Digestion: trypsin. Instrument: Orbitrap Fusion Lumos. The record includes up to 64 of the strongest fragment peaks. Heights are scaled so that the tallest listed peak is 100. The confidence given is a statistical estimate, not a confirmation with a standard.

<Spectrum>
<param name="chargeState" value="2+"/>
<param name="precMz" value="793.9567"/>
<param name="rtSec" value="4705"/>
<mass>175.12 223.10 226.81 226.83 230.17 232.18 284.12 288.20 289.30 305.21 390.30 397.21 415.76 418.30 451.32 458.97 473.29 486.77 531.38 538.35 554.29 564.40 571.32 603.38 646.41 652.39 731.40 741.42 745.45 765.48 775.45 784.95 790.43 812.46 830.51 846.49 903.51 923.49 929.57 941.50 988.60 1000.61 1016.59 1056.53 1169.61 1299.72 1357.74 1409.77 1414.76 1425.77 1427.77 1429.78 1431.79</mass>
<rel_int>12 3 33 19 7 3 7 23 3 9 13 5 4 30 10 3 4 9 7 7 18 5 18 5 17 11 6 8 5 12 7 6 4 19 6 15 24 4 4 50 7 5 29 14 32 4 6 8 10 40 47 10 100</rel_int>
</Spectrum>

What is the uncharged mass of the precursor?
By the relation M = (m/z − 1.00728) × 2, M is 1585.899 Da.

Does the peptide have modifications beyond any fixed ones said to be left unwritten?
Yes. Reportable: a TMTpro tag on the N-terminus.

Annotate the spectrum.
175.12 y1, 288.20 y2, 571.32 y5, 741.42 y7, 812.46 y8, 941.50 y9, 1056.53 y10, 1169.61 y11, 418.30 b1, 531.38 b2, 646.41 b3, 775.45 b4, 846.49 b5, 903.51 b6, 1016.59 b7, 1299.72 b10, 554.29 y5-NH3, 923.49 y9-H2O, 390.30 a1, 988.60 a7, 784.95 precursor-H2O 2+, 284.12 int. PGE, 397.21 int. LPGE, 305.21 whole tag

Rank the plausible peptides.
[TMTpro]-ILDEAGLPGELR
Probability correct: 0.99

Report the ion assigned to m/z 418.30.
The ion at m/z 418.30 is b1, corresponding to the first residue (I), charge 1+.